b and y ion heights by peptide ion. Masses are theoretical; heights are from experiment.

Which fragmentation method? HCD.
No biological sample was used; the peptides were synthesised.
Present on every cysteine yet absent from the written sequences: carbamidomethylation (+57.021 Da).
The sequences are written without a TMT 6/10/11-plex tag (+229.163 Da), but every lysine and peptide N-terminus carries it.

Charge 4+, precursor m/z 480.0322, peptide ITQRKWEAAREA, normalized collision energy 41
m/z=343.254; ab=667; annotation=b1
m/z=362.578; ab=74; annotation=b5^3+
m/z=364.734; ab=296; annotation=b4^2+
m/z=375.199; ab=148; annotation=y3
m/z=424.604; ab=111; annotation=b6^3+
m/z=444.302; ab=444; annotation=b2
m/z=446.236; ab=519; annotation=y4
m/z=449.256; ab=37; annotation=y9^3+
m/z=467.619; ab=556; annotation=b7^3+
m/z=491.298; ab=296; annotation=b8^3+
m/z=514.977; ab=519; annotation=b9^3+
m/z=517.273; ab=1000; annotation=y5
m/z=525.625; ab=222; annotation=y11^3+
m/z=572.361; ab=185; annotation=b3
m/z=595.330; ab=556; annotation=y8^2+
m/z=646.315; ab=556; annotation=y6
m/z=673.381; ab=74; annotation=y9^2+
m/z=728.462; ab=185; annotation=b4
m/z=736.443; ab=74; annotation=b8^2+
m/z=771.961; ab=74; annotation=b9^2+
m/z=832.395; ab=370; annotation=y7

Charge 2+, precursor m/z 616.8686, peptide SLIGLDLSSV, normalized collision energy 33
m/z=118.086; ab=70; annotation=y1
m/z=205.118; ab=300; annotation=y2
m/z=292.150; ab=60; annotation=y3
m/z=317.202; ab=20; annotation=b1
m/z=405.234; ab=10; annotation=y4
m/z=430.286; ab=130; annotation=b2
m/z=543.370; ab=280; annotation=b3
m/z=600.392; ab=320; annotation=b4
m/z=713.476; ab=240; annotation=b5
m/z=828.503; ab=1000; annotation=b6
m/z=941.587; ab=240; annotation=b7
m/z=1028.619; ab=140; annotation=b8

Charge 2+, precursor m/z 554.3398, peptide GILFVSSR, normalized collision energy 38
m/z=175.119; ab=670; annotation=y1
m/z=262.151; ab=120; annotation=y2
m/z=287.192; ab=270; annotation=b1
m/z=349.183; ab=110; annotation=y3
m/z=400.276; ab=430; annotation=b2
m/z=448.251; ab=90; annotation=y4
m/z=513.360; ab=740; annotation=b3
m/z=595.320; ab=160; annotation=y5
m/z=660.428; ab=1000; annotation=b4
m/z=708.404; ab=220; annotation=y6
m/z=759.497; ab=370; annotation=b5
m/z=821.488; ab=70; annotation=y7
m/z=846.529; ab=180; annotation=b6

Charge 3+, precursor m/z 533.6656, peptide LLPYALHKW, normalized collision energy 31
m/z=205.097; ab=20; annotation=y1
m/z=343.254; ab=80; annotation=b1
m/z=350.211; ab=510; annotation=y3^2+
m/z=406.753; ab=120; annotation=y4^2+
m/z=442.271; ab=50; annotation=y5^2+
m/z=456.338; ab=500; annotation=b2
m/z=519.321; ab=170; annotation=b7^2+
m/z=553.391; ab=30; annotation=b3
m/z=562.355; ab=840; annotation=y2
m/z=572.329; ab=120; annotation=y7^2+
m/z=628.871; ab=60; annotation=y8^2+
m/z=699.414; ab=710; annotation=y3
m/z=716.454; ab=500; annotation=b4
m/z=787.492; ab=1000; annotation=b5
m/z=812.498; ab=130; annotation=y4
m/z=883.535; ab=80; annotation=y5
m/z=900.576; ab=890; annotation=b6
m/z=1046.599; ab=30; annotation=y6
m/z=1143.651; ab=20; annotation=y7

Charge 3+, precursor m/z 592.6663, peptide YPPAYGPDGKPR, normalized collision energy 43
m/z=175.119; ab=160; annotation=y1
m/z=272.172; ab=180; annotation=y2
m/z=343.729; ab=820; annotation=y4^2+
m/z=393.234; ab=1000; annotation=b1
m/z=449.769; ab=70; annotation=y6^2+
m/z=478.280; ab=90; annotation=y7^2+
m/z=490.286; ab=110; annotation=b2
m/z=559.811; ab=100; annotation=y8^2+
m/z=587.339; ab=10; annotation=b3
m/z=595.330; ab=100; annotation=y9^2+
m/z=643.856; ab=370; annotation=y10^2+
m/z=658.376; ab=210; annotation=b4
m/z=686.451; ab=320; annotation=y4
m/z=692.383; ab=250; annotation=y11^2+
m/z=801.478; ab=40; annotation=y5
m/z=821.440; ab=30; annotation=b5
m/z=878.461; ab=20; annotation=b6
m/z=898.531; ab=60; annotation=y6
m/z=955.552; ab=120; annotation=y7
m/z=1118.616; ab=60; annotation=y8
m/z=1189.653; ab=50; annotation=y9
m/z=1286.705; ab=80; annotation=y10